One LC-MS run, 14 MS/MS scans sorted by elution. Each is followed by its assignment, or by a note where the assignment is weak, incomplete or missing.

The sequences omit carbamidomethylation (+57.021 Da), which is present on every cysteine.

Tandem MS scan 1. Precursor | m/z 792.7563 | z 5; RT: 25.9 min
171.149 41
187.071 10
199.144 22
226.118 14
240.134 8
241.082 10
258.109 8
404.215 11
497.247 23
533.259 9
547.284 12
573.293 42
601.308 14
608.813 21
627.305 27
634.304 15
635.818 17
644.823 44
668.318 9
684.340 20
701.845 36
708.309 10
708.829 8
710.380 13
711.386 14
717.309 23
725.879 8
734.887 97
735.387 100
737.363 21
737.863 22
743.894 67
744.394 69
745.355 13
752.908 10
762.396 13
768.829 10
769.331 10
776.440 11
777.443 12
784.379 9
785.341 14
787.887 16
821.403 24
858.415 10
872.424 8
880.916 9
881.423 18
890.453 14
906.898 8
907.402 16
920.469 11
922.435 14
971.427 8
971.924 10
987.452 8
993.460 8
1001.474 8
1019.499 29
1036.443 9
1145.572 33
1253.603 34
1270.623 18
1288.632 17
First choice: ERQT(+79.97)PERPTEEPGPQEEEGETAGEAPQVHHAATER, probable, 85% or anything else, unlikely, 15%
Marked peaks: 547.284 -> y5, 684.340 -> y6 +H, 821.403 -> y7 +H, 920.469 -> y8 +V, 1145.572 -> y10 +PQ, 573.293 -> y10^2+, 608.813 -> y11^2+ +A, 701.845 -> y13^2+ +GE, 737.363 -> y14^2+ +A, 787.887 -> y15^2+ +T, 880.916 -> y17^2+ +GE, 717.309 -> b11^2+, 906.898 -> b15^2+, 971.427 -> b16^2+ +E, 497.247 -> b4-H3PO4, 668.318 -> b11-H3PO4^2+, 745.355 -> b13-H3PO4^2+, 785.341 -> b13-H2O^2+, 922.435 -> b16-H3PO4^2+, 258.109 -> AGE internal, 737.863 -> y14^2+ M+1, 881.423 -> y17^2+ M+1, 907.402 -> b15^2+ M+1, 971.924 -> b16^2+ M+1

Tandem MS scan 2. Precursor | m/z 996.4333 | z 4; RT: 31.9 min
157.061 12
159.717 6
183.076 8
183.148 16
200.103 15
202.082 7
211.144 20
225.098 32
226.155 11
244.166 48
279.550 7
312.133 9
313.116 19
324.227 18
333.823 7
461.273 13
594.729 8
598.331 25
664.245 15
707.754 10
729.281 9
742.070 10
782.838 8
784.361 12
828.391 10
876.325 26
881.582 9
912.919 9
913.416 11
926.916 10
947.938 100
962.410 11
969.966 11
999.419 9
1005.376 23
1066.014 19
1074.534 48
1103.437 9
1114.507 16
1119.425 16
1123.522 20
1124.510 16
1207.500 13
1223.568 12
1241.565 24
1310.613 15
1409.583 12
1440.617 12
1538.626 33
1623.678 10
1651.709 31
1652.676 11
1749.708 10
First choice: SHSSSSSSEENSSSSAAQPLLAGEKES(+79.97)PSSAADDHSVQK, likely, 80% or SHSSSSSSEENSSSSAAQPLLAGEKESPSS(+79.97)AADDHSVQK, unlikely, 5% or anything else, unlikely, 15%
Marked peaks (top candidate): 461.273 -> y4, 598.331 -> y5 +H, 828.391 -> y7 +DD, 1241.565 -> y12, 1123.522 -> y21^2+, 225.098 -> b2 +SH, 312.133 -> b3 +S, 876.325 -> b9, 1005.376 -> b10 +E, 1119.425 -> b11 +N, 1223.568 -> b25^2+, 1310.613 -> y13-H3PO4, 784.361 -> y15-H3PO4^2+, 912.919 -> y18-H3PO4^2+, 1074.534 -> y21-H3PO4^2+, 1114.507 -> y21-H2O^2+, 729.281 -> b8-H2O, 594.729 -> b12-H2O^2+, 324.227 -> PLL internal, 913.416 -> y18-H3PO4^2+ M+1

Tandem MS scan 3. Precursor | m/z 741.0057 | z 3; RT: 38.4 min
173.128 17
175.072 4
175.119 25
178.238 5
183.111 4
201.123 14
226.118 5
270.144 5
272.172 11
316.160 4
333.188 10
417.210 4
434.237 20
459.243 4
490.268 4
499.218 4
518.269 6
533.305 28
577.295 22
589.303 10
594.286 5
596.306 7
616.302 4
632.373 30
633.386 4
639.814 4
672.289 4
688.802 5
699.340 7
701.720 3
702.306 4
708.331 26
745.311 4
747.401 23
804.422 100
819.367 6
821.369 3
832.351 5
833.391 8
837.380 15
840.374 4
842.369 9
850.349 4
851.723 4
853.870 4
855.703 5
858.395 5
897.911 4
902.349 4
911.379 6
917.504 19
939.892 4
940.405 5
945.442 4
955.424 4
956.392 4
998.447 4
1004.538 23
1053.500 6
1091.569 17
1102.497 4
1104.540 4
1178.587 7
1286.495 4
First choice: LSS(+79.97)SKSGDNSSSSLGDVVTGTR, unlikely, 35% or LSSSKS(+79.97)GDNSSSSLGDVVTGTR, unlikely, 35% or LSSS(+79.97)KSGDNSSSSLGDVVTGTR, unlikely, 20% or LS(+79.97)SSKSGDNSSSSLGDVVTGTR, unlikely, 5%
Marked peaks (top candidate): 175.119 -> y1 +R, 333.188 -> y3 +GT, 434.237 -> y4 +T, 533.305 -> y5 +V, 632.373 -> y6 +V, 747.401 -> y7 +D, 804.422 -> y8 +G, 917.504 -> y9 +L, 1004.538 -> y10 +S, 1091.569 -> y11 +S, 201.123 -> b2 +LS, 316.160 -> y3-NH3, 417.210 -> y4-NH3, 183.111 -> b2-H2O, 270.144 -> b3-H3PO4, 858.395 -> b9-H3PO4, 1286.495 -> b13-H2O, 173.128 -> a2, 175.072 -> SS internal

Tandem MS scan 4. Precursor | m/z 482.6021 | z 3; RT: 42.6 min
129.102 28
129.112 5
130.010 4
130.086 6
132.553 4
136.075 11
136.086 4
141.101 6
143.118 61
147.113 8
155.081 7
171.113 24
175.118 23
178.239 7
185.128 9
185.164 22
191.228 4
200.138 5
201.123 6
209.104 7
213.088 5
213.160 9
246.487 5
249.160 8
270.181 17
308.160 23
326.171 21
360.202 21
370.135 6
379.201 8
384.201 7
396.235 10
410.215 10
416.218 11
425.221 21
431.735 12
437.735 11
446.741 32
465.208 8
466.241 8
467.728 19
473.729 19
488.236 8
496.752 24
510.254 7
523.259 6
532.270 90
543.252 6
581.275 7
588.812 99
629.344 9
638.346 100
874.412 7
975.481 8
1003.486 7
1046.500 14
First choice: GIVIATGDRTVMGR, probable, 90%
Marked peaks: 175.118 -> y1 +R, 360.202 -> y6^2+, 496.752 -> y9^2+ +TGD, 532.270 -> y10^2+ +A, 588.812 -> y11^2+ +I, 638.346 -> y12^2+ +V, 171.113 -> b2 +GI, 270.181 -> b3 +V, 874.412 -> y8-NH3, 488.236 -> y9-NH3^2+, 1046.500 -> y10-NH3, 523.259 -> y10-H2O^2+, 629.344 -> y12-H2O^2+, 143.118 -> a2, 185.128 -> IA internal, 185.164 -> IV-CO internal, 201.123 -> TV internal, 213.160 -> IV internal

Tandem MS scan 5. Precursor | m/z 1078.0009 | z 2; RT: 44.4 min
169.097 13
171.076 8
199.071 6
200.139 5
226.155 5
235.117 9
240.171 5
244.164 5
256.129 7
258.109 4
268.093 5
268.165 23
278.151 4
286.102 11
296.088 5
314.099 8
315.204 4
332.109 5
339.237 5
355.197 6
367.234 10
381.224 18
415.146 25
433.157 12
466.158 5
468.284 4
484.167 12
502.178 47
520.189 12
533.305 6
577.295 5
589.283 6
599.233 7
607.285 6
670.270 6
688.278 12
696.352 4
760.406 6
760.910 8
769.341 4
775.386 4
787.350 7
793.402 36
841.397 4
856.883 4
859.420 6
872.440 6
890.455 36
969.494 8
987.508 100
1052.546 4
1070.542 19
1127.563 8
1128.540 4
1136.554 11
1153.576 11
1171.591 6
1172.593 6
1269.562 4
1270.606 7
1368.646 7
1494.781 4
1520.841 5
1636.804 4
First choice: (+42.01)-SSDTSPAVVTT(+79.97)PPPPSMPHK, probable, 85% or (+42.01)-SSDTSPAVVT(+79.97)TPPPPSMPHK, unlikely, 5%
Marked peaks (top candidate): 381.224 -> y3 +PHK, 696.352 -> y6 +PSM, 793.402 -> y7 +P, 890.455 -> y8 +P, 987.508 -> y9 +P, 1269.562 -> y11 +TT(+79.97), 1368.646 -> y12 +V, 332.109 -> b3 +(+42.01)-SSD, 433.157 -> b4 +T, 520.189 -> b5 +S, 688.278 -> b7 +PA, 787.350 -> b8 +V, 775.386 -> y7-H2O, 872.440 -> y8-H2O, 969.494 -> y9-H2O, 1070.542 -> y10-H3PO4, 1171.591 -> y11-H3PO4, 199.071 -> b2-H2O, 314.099 -> b3-H2O, 415.146 -> b4-H2O, 502.178 -> b5-H2O, 599.233 -> b6-H2O, 670.270 -> b7-H2O, 769.341 -> b8-H2O, 169.097 -> PA internal, 235.117 -> PH internal, 256.129 -> SPA internal, 268.165 -> PAV internal, 355.197 -> SPAV internal, 367.234 -> PAVV internal, 468.284 -> PAVVT internal, 1172.593 -> y11-H3PO4 M+1

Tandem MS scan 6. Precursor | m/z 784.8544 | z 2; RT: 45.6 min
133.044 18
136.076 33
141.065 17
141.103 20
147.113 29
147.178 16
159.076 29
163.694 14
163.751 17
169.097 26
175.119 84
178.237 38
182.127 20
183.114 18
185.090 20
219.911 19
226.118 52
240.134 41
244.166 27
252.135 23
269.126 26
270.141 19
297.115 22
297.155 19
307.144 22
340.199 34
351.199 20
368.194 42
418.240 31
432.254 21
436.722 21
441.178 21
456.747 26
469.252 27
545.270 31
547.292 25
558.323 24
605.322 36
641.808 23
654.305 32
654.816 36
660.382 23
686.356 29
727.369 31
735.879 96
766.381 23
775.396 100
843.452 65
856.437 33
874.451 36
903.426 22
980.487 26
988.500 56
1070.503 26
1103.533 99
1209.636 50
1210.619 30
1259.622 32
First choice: AGT(+79.97)GVDNVDLEAATR, confident, 99%
Marked peaks: 175.119 -> y1 +R, 418.240 -> y4 +AAT, 775.396 -> y7 +DLE, 874.451 -> y8 +V, 988.500 -> y9 +N, 1103.533 -> y10 +D, 1259.622 -> y12 +GV, 269.126 -> b4-H3PO4, 368.194 -> b5-H3PO4

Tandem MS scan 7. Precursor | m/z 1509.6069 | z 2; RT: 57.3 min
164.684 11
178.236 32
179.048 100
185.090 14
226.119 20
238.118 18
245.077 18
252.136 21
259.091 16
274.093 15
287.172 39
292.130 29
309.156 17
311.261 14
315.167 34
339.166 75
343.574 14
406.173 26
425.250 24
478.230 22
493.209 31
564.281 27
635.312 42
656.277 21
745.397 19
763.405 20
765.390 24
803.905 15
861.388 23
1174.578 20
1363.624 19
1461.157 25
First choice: S(+79.97)PATPQAKPDGAAGMAAEEEEDEYSGGLC, possible, 55% or SPAT(+79.97)PQAKPDGAAGMAAEEEEDEYSGGLC, unlikely, 35%
Marked peaks (top candidate): 179.048 -> y1 +C, 292.130 -> y2 +L, 406.173 -> y4 +GG, 493.209 -> y5 +S, 656.277 -> y6 +Y, 861.388 -> b8, 238.118 -> b3-H3PO4, 339.166 -> b4-H3PO4, 564.281 -> b6-H3PO4, 635.312 -> b7-H3PO4, 763.405 -> b8-H3PO4, 1174.578 -> b13-H3PO4, 226.119 -> PQ internal, 245.077 -> ED internal, 259.091 -> EE internal, 315.167 -> SGGL internal, 425.250 -> PQAK internal

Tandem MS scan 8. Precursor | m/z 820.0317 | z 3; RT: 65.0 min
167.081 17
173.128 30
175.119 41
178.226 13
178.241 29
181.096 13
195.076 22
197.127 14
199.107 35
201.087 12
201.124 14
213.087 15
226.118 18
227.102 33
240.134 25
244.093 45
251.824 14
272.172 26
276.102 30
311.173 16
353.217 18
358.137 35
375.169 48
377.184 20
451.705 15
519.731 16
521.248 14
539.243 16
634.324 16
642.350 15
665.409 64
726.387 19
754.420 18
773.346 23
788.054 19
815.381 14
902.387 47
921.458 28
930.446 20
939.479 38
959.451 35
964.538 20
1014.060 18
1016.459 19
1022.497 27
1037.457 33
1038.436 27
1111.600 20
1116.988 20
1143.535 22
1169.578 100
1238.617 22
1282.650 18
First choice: M(+15.99)QVPTAEEMSSLTPESS(+79.97)PELAK, possible, 45% or M(+15.99)QVPTAEEMSSLTPES(+79.97)SPELAK, unlikely, 15% or anything else, possible, 40%
Marked peaks (top candidate): 1037.457 -> y9, 276.102 -> b2 +M(+15.99)Q, 375.169 -> b3 +V, 773.346 -> b7, 902.387 -> b8 +E, 201.124 -> y2-NH3, 939.479 -> y9-H3PO4, 311.173 -> b3-CH4SO, 358.137 -> b3-NH3

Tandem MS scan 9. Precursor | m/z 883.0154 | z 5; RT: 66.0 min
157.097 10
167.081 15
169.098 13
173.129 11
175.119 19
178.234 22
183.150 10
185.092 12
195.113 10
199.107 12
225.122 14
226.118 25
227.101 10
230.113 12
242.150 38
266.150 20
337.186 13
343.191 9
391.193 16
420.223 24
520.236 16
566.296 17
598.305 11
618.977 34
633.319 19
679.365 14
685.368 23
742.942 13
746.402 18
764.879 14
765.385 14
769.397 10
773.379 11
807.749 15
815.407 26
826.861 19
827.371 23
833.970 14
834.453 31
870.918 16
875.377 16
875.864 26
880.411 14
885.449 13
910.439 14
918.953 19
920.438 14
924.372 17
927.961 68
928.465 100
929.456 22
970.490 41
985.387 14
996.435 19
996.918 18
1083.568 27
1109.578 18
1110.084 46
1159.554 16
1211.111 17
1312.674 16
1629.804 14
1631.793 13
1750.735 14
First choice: LQPEQGS(+79.97)PKKCEAEEAEPPAATQPQTSETQISHLLESER, probable, 85% or anything else, unlikely, 15%
Marked peaks: 175.119 -> y1 +R, 391.193 -> y3 +SE, 520.236 -> y4 +E, 633.319 -> y5 +L, 746.402 -> y6 +L, 970.490 -> y8 +SH, 1083.568 -> y9 +I, 1312.674 -> y11 +TQ, 764.879 -> y13^2+ +SE, 1629.804 -> y14 +T, 815.407 -> y14^2+, 927.961 -> y16^2+ +PQ, 618.977 -> y16^3+, 242.150 -> b2 +LQ, 870.918 -> y15-NH3^2+, 918.953 -> y16-H2O^2+, 225.122 -> b2-NH3, 266.150 -> PPA internal, 337.186 -> PPAA internal, 765.385 -> y13^2+ M+1, 928.465 -> y16^2+ M+1

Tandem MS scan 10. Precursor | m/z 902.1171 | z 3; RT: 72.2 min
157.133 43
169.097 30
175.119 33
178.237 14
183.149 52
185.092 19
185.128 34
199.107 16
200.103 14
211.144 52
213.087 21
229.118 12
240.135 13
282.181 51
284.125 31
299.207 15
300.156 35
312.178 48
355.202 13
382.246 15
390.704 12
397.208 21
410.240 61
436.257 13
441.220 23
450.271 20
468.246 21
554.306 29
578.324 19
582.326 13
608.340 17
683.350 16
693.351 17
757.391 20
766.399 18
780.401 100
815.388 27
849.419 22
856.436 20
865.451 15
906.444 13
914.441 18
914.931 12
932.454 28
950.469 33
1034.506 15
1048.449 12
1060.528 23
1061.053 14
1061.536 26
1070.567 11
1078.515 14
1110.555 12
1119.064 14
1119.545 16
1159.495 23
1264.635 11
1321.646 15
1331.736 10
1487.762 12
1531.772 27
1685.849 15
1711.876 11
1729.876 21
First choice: ALDPAPLAQPTPLGSVQTS(+79.97)PELEHR, confident, 98%
Marked peaks: 175.119 -> y1 +R, 312.178 -> y2 +H, 441.220 -> y3 +E, 554.306 -> y4 +L, 683.350 -> y5 +E, 780.401 -> y6 +P, 390.704 -> y6^2+, 1048.449 -> y8 +TS(+79.97), 815.388 -> y14^2+, 914.441 -> y16^2+ +PT, 1119.064 -> y20^2+, 185.128 -> b2 +AL, 300.156 -> b3 +D, 397.208 -> b4 +P, 468.246 -> b5 +A, 849.419 -> y7-H3PO4, 950.469 -> y8-H3PO4, 1078.515 -> y9-H3PO4, 1159.495 -> y9-NH3, 1264.635 -> y11-H3PO4, 1321.646 -> y12-H3PO4, 1531.772 -> y14-H3PO4, 766.399 -> y14-H3PO4^2+, 1729.876 -> y16-H3PO4, 865.451 -> y16-H3PO4^2+, 157.133 -> a2, 169.097 -> PA internal, 183.149 -> PL-CO internal, 185.092 -> DP-CO internal, 199.107 -> PT internal, 200.103 -> AQ internal, 211.144 -> PL internal, 213.087 -> DP internal, 229.118 -> LD internal, 282.181 -> APL internal, 284.125 -> DPA internal, 410.240 -> PLAQ internal, 450.271 -> PAPLA internal, 582.326 -> PLGSVQ internal, 608.340 -> PLAQPT internal

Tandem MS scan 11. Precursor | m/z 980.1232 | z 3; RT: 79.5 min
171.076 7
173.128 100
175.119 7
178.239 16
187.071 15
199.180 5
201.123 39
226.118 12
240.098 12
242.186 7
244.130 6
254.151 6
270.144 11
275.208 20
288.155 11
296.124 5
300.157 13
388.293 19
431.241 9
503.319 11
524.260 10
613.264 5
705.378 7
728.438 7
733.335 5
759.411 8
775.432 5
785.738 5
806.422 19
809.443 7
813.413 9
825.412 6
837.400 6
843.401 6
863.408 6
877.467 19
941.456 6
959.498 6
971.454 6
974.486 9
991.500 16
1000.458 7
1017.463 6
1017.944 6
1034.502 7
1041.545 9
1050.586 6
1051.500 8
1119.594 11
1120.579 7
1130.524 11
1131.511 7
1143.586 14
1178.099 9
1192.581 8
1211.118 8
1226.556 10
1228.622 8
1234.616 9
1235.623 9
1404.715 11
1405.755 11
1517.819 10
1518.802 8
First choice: SLSTS(+79.97)GES(+79.97)LYHVLGLDKNATSDDIKK, unlikely, 25% or SLSTS(+79.97)GESLY(+79.97)HVLGLDKNATSDDIKK, unlikely, 15% or SLSTSGES(+79.97)LY(+79.97)HVLGLDKNATSDDIKK, unlikely, 15% or SLST(+79.97)SGES(+79.97)LYHVLGLDKNATSDDIKK, unlikely, 10% or anything else, unlikely, 35%
Marked peaks (top candidate): 275.208 -> y2 +KK, 388.293 -> y3 +I, 503.319 -> y4 +D, 705.378 -> y6 +SD, 806.422 -> y7 +T, 877.467 -> y8 +A, 991.500 -> y9 +N, 1119.594 -> y10 +K, 1234.616 -> y11 +D, 1404.715 -> y13 +GL, 1517.819 -> y14 +L, 759.411 -> y14^2+, 201.123 -> b2 +SL, 288.155 -> b3 +S, 974.486 -> y9-NH3, 270.144 -> b3-H2O, 173.128 -> a2, 187.071 -> GE internal, 242.186 -> IK internal, 244.130 -> DK internal, 1235.623 -> y11 M+1

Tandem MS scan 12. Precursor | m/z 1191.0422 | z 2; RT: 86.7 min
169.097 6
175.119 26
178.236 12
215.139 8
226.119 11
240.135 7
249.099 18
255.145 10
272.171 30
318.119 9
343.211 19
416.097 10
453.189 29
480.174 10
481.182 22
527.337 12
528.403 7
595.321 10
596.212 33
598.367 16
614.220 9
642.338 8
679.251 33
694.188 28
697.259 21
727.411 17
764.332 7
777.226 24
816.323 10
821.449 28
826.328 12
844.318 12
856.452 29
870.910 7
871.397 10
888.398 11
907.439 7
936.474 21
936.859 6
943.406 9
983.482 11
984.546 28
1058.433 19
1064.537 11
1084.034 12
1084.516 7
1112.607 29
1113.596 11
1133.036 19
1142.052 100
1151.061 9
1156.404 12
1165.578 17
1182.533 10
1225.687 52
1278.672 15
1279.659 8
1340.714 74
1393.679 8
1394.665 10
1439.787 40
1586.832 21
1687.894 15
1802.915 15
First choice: (-17.03)-QHS(+79.97)YDTFVDLQKEEAALAPR, confident, 99%
Marked peaks: 175.119 -> y1 +R, 272.171 -> y2 +P, 343.211 -> y3 +A, 527.337 -> y5 +AL, 598.367 -> y6 +A, 727.411 -> y7 +E, 856.452 -> y8 +E, 984.546 -> y9 +K, 1112.607 -> y10 +Q, 1225.687 -> y11 +L, 1340.714 -> y12 +D, 1439.787 -> y13 +V, 1586.832 -> y14 +F, 1687.894 -> y15 +T, 1802.915 -> y16 +D, 249.099 -> b2 +(-17.03)-QH, 416.097 -> b3 +S(+79.97), 694.188 -> b5 +YD, 1156.404 -> b9, 255.145 -> y2-NH3, 318.119 -> b3-H3PO4, 481.182 -> b4-H3PO4, 596.212 -> b5-H3PO4, 697.259 -> b6-H3PO4, 777.226 -> b6-H2O, 844.318 -> b7-H3PO4, 943.406 -> b8-H3PO4, 1058.433 -> b9-H3PO4, 1142.052 -> parent-H3PO4^2+, 1182.533 -> parent-NH3^2+, 169.097 -> AP internal

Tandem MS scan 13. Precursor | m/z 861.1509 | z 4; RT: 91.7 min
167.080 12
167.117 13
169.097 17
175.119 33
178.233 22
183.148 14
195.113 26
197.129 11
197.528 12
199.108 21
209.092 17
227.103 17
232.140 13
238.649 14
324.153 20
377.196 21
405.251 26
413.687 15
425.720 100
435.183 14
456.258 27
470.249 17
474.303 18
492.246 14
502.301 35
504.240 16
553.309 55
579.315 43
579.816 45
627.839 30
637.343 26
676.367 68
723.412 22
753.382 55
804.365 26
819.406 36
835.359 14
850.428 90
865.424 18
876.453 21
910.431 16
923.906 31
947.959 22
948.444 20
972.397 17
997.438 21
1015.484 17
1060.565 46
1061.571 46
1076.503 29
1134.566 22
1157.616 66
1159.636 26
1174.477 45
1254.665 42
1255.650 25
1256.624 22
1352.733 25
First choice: GSSIHS(+79.97)GPEELPT(+79.97)PPEPAFPPPPLPPWASHR, unlikely, 35% or GSS(+79.97)IHSGPEELPT(+79.97)PPEPAFPPPPLPPWASHR, unlikely, 30% or GS(+79.97)SIHSGPEELPT(+79.97)PPEPAFPPPPLPPWASHR, unlikely, 20%
Marked peaks (top candidate): 175.119 -> y1 +R, 470.249 -> y4 +ASH, 753.382 -> y6 +PW, 377.196 -> y6^2+, 850.428 -> y7 +P, 425.720 -> y7^2+, 1060.565 -> y9 +PL, 1157.616 -> y10 +P, 579.315 -> y10^2+, 1254.665 -> y11 +P, 627.839 -> y11^2+, 676.367 -> y12^2+ +P, 1134.566 -> y20^2+, 1174.477 -> b11, 972.397 -> b18^2+, 1076.503 -> b11-H3PO4, 167.117 -> PP-CO internal, 169.097 -> PA internal, 195.113 -> PP internal, 199.108 -> PE-CO internal, 209.092 -> PE-H2O internal, 227.103 -> PE internal, 324.153 -> PPE internal, 405.251 -> PPPL internal, 492.246 -> PPEPA internal, 502.301 -> PPPPL internal, 579.816 -> y10^2+ M+1, 1061.571 -> y9 M+1

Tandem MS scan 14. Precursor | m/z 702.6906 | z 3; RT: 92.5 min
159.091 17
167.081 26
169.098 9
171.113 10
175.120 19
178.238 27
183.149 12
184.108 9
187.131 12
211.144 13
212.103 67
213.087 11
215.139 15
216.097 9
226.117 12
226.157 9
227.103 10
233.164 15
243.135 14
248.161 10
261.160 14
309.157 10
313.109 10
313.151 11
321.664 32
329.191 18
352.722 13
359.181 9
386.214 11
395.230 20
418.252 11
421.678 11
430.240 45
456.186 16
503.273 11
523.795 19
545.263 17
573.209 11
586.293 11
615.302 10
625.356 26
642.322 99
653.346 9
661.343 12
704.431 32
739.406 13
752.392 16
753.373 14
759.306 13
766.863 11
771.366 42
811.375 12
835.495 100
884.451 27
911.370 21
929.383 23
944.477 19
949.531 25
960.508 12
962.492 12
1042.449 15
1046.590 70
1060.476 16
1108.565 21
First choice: T(+79.97)PAPSPQTSLPNPITYLTK, possible, 50% or TPAPS(+79.97)PQTSLPNPITYLTK, unlikely, 35%
Marked peaks (top candidate): 248.161 -> y2 +TK, 625.356 -> y5 +TYL, 835.495 -> y7 +PI, 418.252 -> y7^2+, 949.531 -> y8 +N, 1046.590 -> y9 +P, 523.795 -> y9^2+, 759.306 -> b7, 1060.476 -> b10 +TSL, 661.343 -> b7-H3PO4, 929.383 -> b9-H2O, 962.492 -> b10-H3PO4, 1042.449 -> b10-H2O, 309.157 -> PNP internal, 313.151 -> SPQ internal

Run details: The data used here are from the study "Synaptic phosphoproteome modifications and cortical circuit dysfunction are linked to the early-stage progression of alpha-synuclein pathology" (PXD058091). Source organism: Mus musculus. Sample conditions: strain: C57; material: sensorimotor cortex homogenate; treatment: alpha-synuclein preformed fibrils; time: 3 months post-injection; extract: phosphopeptide enrichment (PolyMAC). Cleavage enzyme: trypsin. Measured on Orbitrap Fusion Lumos (HCD).